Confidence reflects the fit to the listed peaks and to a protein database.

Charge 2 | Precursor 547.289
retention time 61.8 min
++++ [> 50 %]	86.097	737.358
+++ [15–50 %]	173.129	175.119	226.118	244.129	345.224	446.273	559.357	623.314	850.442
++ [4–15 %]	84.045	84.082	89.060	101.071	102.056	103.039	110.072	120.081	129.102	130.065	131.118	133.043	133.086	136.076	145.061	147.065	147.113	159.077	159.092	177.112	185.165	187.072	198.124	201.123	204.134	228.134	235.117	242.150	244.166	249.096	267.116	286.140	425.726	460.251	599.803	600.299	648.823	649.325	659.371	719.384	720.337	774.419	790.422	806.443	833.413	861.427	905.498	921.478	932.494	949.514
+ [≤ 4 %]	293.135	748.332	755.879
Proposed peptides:
- (carb)-TVINYDVAR | 0.90
Modified residues: carbamylation on the N-terminus | Chemical formula: C47H76N14O16 | Calculated monoisotopic mass: 1092.5564 Da | Intensity explained: 50% | Observed mass: 1092.563 Da
Annotated peaks: 175.119 [y1]; 345.224 [y3]; 460.251 [y4]; 623.314 [y5]; 737.358 [y6]; 850.442 [y7]; 425.726 [y7 2+]; 949.514 [y8]; 145.061 [b1]; 244.129 [b2]; 720.337 [y6-NH3]; 833.413 [y7-NH3]; 226.118 [b2-H2O]; 228.134 [internal IN]; 286.140 [internal DVA]; 86.097 [L/I immonium]; 136.076 [Y immonium]

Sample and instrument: Origin (species): Homo sapiens. Sample conditions: strain: U2OS; extract: His10-SUMO-2 conjugate purification (denaturing). The digest was prepared with trypsin. Fragmentation technique: HCD.